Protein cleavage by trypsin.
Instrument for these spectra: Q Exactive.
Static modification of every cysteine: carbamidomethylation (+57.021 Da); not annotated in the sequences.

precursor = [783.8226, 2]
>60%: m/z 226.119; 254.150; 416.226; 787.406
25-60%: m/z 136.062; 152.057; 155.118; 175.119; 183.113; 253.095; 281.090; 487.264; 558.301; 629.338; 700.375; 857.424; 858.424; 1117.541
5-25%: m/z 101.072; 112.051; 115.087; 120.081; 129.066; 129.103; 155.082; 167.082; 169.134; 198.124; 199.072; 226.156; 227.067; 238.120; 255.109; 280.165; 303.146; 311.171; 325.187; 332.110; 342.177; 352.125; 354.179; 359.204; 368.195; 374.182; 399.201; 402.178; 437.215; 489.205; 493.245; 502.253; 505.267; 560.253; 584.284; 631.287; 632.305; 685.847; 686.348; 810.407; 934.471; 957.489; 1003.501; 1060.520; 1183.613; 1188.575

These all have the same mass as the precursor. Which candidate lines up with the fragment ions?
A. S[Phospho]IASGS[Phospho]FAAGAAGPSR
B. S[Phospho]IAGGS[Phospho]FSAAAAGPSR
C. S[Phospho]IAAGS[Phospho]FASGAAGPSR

Option B, S[Phospho]IAGGS[Phospho]FSAAAAGPSR.

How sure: confident, 99%
Annotation: 175.119 -> y1 +R | 359.204 -> y3 +PS | 416.226 -> y4 +G | 487.264 -> y5 +A | 558.301 -> y6 +A | 629.338 -> y7 +A | 700.375 -> y8 +A | 787.406 -> y9 +S | 934.471 -> y10 +F | 281.090 -> b2 +S[Phospho]I | 352.125 -> b3 +A | 342.177 -> y3-NH3 | 399.201 -> y4-NH3 | 1003.501 -> y11-H3PO4 | 502.253 -> y11-H3PO4(2+) | 1060.520 -> y12-H3PO4 | 1117.541 -> y13-H3PO4 | 1188.575 -> y14-H3PO4 | 183.113 -> b2-H3PO4 | 254.150 -> b3-H3PO4 | 311.171 -> b4-H3PO4 | 368.195 -> b5-H3PO4 | 253.095 -> a2 | 101.072 -> int(AG-CO) | 129.066 -> int(AG) | 155.082 -> int(GP) | 226.119 -> int(AGP) | 120.081 -> Imm-F